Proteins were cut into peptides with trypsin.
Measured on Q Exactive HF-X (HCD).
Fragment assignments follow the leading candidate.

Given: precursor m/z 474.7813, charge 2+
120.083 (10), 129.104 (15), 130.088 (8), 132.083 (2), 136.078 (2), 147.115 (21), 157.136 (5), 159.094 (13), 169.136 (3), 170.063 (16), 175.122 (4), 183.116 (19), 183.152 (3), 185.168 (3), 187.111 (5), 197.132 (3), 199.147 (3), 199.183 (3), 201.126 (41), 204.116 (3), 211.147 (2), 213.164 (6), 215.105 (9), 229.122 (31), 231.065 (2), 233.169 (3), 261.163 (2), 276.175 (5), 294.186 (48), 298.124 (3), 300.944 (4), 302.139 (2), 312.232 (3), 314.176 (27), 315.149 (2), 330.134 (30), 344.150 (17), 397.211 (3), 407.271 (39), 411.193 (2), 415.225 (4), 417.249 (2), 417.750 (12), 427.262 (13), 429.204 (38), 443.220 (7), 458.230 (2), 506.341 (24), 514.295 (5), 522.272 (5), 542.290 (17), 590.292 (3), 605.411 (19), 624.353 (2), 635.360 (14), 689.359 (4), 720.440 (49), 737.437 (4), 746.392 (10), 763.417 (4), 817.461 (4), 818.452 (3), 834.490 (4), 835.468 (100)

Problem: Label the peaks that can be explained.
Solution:
| m/z | ion |
|---|---|
| 120.083 | F immonium |
| 129.104 | y1-H2O |
| 130.088 | y1-NH3 |
| 147.115 | y1 |
| 185.168 | internal-VL-CO |
| 187.111 | internal-DV-CO |
| 199.147 | internal-VV |
| 201.126 | a2 |
| 213.164 | internal-VL |
| 215.105 | internal-DV |
| 229.122 | b2 |
| 231.065 | internal-DD |
| 233.169 | internal-LF-CO |
| 261.163 | internal-LF |
| 276.175 | y2-H2O |
| 294.186 | y2 |
| 312.232 | internal-VVL |
| 314.176 | internal-DVV |
| 330.134 | internal-DDV |
| 344.150 | b3 |
| 407.271 | y3 |
| 415.225 | a4 |
| 427.262 | internal-DVVL |
| 429.204 | internal-DDVV |
| 443.220 | b4 |
| 506.341 | y4 |
| 514.295 | a5 |
| 542.290 | b5 |
| 605.411 | y5 |
| 720.440 | y6 |
| 817.461 | y7-H2O |
| 835.468 | y7 |

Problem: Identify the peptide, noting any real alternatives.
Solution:
#1 IDDVVLFK: confident

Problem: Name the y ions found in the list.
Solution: y1, y2, y3, y4, y5, y6 and y7.

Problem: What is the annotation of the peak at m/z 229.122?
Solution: The annotation at m/z 229.122 is b2, which stands for the first 2 residues (ID), charge 1+.

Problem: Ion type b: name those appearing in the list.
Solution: b2, b3, b4 and b5.